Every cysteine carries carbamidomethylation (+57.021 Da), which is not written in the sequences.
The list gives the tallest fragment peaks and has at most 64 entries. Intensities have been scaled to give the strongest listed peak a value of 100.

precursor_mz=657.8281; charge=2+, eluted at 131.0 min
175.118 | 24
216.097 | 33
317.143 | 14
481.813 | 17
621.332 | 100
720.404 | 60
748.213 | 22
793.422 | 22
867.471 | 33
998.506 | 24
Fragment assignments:
* 175.118 = y1
* 621.332 = y5
* 720.404 = y6
* 867.471 = y7
* 998.506 = y8
* 216.097 = b2
* 317.143 = b3
Ranked matches:
1. TNTMFVPYVSR - confident
Modifications: none | Molecular formula: C59H91N15O17S | Precursor mass error: -1.6 ppm | Matched intensity: 83% | Bond coverage: 6 of 10 | Measured neutral mass: 1313.642 Da | Stretches of unproven order: T1-N2, P7-S10

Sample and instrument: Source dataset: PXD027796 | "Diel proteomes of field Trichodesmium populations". Field populations of the nitrogen-fixing cyanobacterium Trichodesmium were sampled over a diel cycle in the subtropical Atlantic to follow day-night oscillations of the proteome. Colonies were collected in biological triplicate at several time points, and the study asks how photosynthesis and nitrogen fixation can occur together during the day. Hand-picked colonies rinsed in filtered seawater, collected on 0.2 µm filters and flash frozen; SDS protein extraction, tube-gel trypsin digestion; 4 h C18 nanoLC gradient on a Q Exactive HF, MS1 m/z 380-1280, data-dependent acquisition. Sample conditions: organism: Trichodesmium; material: colonies of mixed morphology; setting: open ocean surface, subtropical Atlantic; extract: SDS protein extract, tryptic digest. The protease used was trypsin. These spectra were measured on Q Exactive HF.